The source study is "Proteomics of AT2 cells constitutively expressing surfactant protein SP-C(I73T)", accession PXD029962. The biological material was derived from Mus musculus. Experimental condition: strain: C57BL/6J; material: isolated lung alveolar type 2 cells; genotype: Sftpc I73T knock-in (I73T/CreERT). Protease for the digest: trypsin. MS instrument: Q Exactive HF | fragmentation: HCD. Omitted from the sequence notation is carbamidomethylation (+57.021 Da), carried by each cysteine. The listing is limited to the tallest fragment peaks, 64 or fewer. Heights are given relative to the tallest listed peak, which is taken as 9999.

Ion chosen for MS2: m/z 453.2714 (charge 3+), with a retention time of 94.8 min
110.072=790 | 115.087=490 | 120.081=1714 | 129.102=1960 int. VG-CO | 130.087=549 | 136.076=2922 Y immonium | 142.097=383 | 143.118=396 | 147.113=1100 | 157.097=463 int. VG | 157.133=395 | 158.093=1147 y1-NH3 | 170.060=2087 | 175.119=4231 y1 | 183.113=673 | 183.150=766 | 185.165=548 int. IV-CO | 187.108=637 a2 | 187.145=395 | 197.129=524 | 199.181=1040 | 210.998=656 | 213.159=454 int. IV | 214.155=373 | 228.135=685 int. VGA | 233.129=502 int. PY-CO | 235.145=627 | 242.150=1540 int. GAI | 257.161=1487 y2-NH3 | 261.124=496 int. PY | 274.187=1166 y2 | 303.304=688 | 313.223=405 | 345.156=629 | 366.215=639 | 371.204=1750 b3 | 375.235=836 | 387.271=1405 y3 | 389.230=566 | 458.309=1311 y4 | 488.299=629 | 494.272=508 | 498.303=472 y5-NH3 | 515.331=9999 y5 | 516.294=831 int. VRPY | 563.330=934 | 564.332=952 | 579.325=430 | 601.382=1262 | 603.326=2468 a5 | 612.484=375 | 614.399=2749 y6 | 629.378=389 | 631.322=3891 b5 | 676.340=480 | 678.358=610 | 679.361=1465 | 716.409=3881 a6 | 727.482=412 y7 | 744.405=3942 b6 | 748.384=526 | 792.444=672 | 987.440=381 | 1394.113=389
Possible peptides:
  DVRPYIVGAIVR (0.99)
PTMs: none
Precursor mass error: +3.4 ppm
From protein: Leucine-rich repeat-containing protein 47 (Lrrc47, Q505F5)
Position in protein: 330-341
Measured neutral mass: 1356.792 Da
Residues whose order the peaks leave open: D1-R3, P4-Y5